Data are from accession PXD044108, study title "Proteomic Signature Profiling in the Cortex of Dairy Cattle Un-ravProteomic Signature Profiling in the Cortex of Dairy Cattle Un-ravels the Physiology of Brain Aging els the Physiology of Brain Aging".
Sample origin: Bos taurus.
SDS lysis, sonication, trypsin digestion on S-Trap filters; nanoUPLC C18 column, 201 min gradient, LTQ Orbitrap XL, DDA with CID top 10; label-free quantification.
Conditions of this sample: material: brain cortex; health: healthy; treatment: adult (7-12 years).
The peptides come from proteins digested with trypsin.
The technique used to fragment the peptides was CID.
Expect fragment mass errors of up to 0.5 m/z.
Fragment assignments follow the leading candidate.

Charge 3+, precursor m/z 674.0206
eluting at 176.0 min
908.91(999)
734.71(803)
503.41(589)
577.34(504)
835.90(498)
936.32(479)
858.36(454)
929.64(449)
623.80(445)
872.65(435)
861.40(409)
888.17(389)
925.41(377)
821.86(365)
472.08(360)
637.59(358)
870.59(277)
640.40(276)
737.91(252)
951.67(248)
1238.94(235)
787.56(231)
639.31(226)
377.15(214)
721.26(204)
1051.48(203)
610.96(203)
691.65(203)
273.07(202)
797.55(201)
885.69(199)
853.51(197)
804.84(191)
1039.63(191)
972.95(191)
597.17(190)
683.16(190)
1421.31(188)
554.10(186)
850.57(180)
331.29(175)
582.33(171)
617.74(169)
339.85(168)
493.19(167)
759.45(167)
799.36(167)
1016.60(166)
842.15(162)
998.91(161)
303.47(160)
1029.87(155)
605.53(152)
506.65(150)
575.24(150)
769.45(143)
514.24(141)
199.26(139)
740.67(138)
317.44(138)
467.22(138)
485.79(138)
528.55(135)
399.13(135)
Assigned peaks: 317.44 (y3) | 503.41 (y5) | 850.57 (y8) | 617.74 (y13++) | 787.56 (b8) | 929.64 (b10) | 759.45 (b16++) | 908.91 (b19++) | 769.45 (b8-H2O)
Matches: {"ALVFGGELAAAVAEMSGELGK": 0.90}
Elemental formula: C89H146N22O29S | Monoisotopic mass: 2019.0347 Da | Precursor error: +2.6 ppm | Backbone bonds with an ion: 6 of 20 | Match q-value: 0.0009 | Species: Bos taurus